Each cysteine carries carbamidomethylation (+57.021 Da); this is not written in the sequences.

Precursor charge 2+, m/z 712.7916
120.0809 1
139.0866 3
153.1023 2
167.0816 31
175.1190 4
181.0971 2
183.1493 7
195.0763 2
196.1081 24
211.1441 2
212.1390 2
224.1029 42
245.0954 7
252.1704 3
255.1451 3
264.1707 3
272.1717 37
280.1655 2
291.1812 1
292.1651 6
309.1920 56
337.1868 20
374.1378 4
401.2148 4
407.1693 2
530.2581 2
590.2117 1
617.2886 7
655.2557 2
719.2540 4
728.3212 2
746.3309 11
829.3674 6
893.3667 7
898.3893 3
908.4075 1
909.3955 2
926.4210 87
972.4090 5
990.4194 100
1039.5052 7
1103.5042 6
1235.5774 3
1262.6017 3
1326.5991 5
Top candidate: GS[Phospho]PLPM[Oxidation]ESEEPR (90%)
Elemental formula: C55H90N15O25PS; Mass error: -0.3 ppm; Explained intensity: 70%; Bond coverage: 9 of 11; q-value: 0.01; Protein match: Mediator of DNA damage checkpoint protein 1 (LOC118266838, A0A9R0E560); Position in protein: 1159-1170; Species: Spodoptera frugiperda; Stretches of unproven order: G1-P3
Assigned peaks: 175.1190 (y1 +R), 272.1717 (y2 +P), 401.2148 (y3 +E), 530.2581 (y4 +E), 617.2886 (y5 +S), 746.3309 (y6 +E), 893.3667 (y7 +M[Oxidation]), 990.4194 (y8 +P), 1103.5042 (y9 +L), 255.1451 (y2-NH3), 728.3212 (y6-H2O), 829.3674 (y7-CH4SO), 926.4210 (y8-CH4SO), 972.4090 (y8-H2O), 1039.5052 (y9-CH4SO), 224.1029 (b3-H3PO4), 337.1868 (b4-H3PO4), 183.1493 (PL-CO internal), 211.1441 (PL internal), 245.0954 (PM[Oxidation] internal), 374.1378 (PM[Oxidation]E internal), 590.2117 (PM[Oxidation]ESE internal), 719.2540 (PM[Oxidation]ESEE internal)

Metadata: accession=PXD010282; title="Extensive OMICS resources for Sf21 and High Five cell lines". Organisms in this study: Spodoptera frugiperda and Trichoplusia ni. Experimental condition: strain: Sf21; material: cells; extract: tryptic peptides, high pH reversed-phase prefractionated; method: MaxQuant Andromeda peak list, HCD FTMS. The proteins underwent trypsin digestion. Peaks come from MaxQuant's processed lists, in which most multiply charged fragments are given as 1+.